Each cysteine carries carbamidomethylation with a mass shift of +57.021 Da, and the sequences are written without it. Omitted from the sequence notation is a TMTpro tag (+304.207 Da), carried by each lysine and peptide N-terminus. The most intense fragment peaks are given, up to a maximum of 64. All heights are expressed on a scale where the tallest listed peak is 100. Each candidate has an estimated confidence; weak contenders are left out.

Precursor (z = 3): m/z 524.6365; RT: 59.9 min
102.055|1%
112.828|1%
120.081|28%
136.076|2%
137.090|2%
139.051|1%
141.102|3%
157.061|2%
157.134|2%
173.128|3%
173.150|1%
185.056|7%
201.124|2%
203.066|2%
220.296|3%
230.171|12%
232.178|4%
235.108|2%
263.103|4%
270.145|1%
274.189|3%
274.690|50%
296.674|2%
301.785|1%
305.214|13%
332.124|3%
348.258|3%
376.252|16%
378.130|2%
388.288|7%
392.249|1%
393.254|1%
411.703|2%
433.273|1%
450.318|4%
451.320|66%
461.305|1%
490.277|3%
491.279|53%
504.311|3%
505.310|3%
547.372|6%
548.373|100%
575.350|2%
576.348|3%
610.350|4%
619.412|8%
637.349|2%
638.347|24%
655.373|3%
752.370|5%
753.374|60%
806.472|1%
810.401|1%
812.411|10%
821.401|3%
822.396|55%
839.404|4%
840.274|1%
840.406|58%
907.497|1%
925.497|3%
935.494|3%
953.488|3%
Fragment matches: 451.320: y1+; 548.373: y2+; 274.690: y2++; 619.412: y3+; 376.252: b1+; 491.279: b2+; 638.347: b3+; 753.374: b4+; 840.406: b5+; 953.488: b6+; 822.396: b5-H2O+; 348.258: a1+; 610.350: a3+; 812.411: a5+; 925.497: a6+; 173.128: internal SL-CO; 185.056: internal DS-H2O; 201.124: internal SL; 203.066: internal DS; 235.108: internal DF-CO; 263.103: internal DF; 378.130: internal DFD; 120.081: imm(F); 305.214: tag ion
Peptide: ADFDSLAPK, 99%
Molecular formula: C59[13C]14H116N12[15N]4O21; Backbone bonds with an ion: 8 of 8; Observed mass: 1570.888 Da; Stretches of unproven order: none

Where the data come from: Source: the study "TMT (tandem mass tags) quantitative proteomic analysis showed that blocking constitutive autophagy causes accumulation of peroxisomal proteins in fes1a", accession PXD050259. Source organism: Arabidopsis thaliana. Sample conditions: material: seedlings; medium: MS solid medium. Proteins were proteolysed with trypsin. The peptide ions were fragmented by HCD; the mass spectrometer was Q Exactive HF.